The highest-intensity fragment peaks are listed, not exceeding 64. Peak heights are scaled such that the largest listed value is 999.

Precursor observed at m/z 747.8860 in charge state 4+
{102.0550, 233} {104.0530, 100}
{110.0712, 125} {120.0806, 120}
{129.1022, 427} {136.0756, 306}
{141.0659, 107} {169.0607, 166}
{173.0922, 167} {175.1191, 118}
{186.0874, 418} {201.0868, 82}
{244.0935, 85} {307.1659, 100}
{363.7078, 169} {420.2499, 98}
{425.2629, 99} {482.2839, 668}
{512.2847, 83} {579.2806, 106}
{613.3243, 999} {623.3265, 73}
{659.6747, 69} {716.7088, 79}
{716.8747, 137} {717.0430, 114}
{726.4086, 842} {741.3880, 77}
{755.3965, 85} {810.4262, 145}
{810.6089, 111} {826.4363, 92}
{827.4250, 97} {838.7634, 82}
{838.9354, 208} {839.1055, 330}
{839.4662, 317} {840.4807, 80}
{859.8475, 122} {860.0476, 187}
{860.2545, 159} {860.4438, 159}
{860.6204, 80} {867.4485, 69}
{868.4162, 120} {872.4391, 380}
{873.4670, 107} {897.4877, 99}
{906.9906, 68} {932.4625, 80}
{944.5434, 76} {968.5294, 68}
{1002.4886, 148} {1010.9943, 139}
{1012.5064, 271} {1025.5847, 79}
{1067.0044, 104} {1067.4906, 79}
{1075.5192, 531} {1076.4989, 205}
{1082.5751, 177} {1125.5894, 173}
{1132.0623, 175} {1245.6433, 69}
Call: GQVNLKDAADIKNNFDYGGEILMGHLR (90%)
Mods: none
Molecular formula: C130H206N38O41S
Calculated mass: 2987.4923 Da
Precursor mass error: +7.5 ppm
Share of listed intensity explained: 67%
Bonds covered: 18 of 26
Protein's organism: Akkermansia muciniphila
Observed mass: 2987.515 Da
Explained peaks: immonium E = 102.0550, immonium M = 104.0530, immonium H = 110.0712, immonium F = 120.0806, immonium Y = 136.0756, b2-NH3 = 169.0607, y1 = 175.1191, b2 = 186.0874, internal GGE = 244.0935, y5^2 = 307.1659, y6^2 = 363.7078, y7^2 = 420.2499, y3 = 425.2629, y4 = 482.2839, b5 = 512.2847, y15^3 = 579.2806, y5 = 613.3243, y11^2 = 623.3265, y17^3 = 659.6747, y6 = 726.4086, b14^2 = 741.3880, b7 = 755.3965, b8 = 826.4363, y15^2 = 868.4162, b16^2 = 872.4391, b9 = 897.4877, y16^2 = 932.4625, y8 = 968.5294, b19-NH3^2 = 1002.4886, b19^2 = 1010.9943, b10 = 1012.5064, b20-NH3^2 = 1067.0044, b20^2 = 1075.5192, y10 = 1082.5751, b11 = 1125.5894, b21^2 = 1132.0623, y11 = 1245.6433

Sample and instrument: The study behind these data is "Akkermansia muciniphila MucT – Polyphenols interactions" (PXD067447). Source organism: Akkermansia muciniphila ATCC BAA-835. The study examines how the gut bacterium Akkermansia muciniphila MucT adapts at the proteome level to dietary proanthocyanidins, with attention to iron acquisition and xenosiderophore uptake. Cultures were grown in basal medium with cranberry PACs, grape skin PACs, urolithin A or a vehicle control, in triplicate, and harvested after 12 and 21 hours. Recorded for this sample: strain: MucT (ATCC BAA-835); material: cells; medium: basal medium; treatment: vehicle control; time: 21 h. The sample was digested using trypsin. Fragment spectra were generated by HCD and measured on Orbitrap Exploris 480.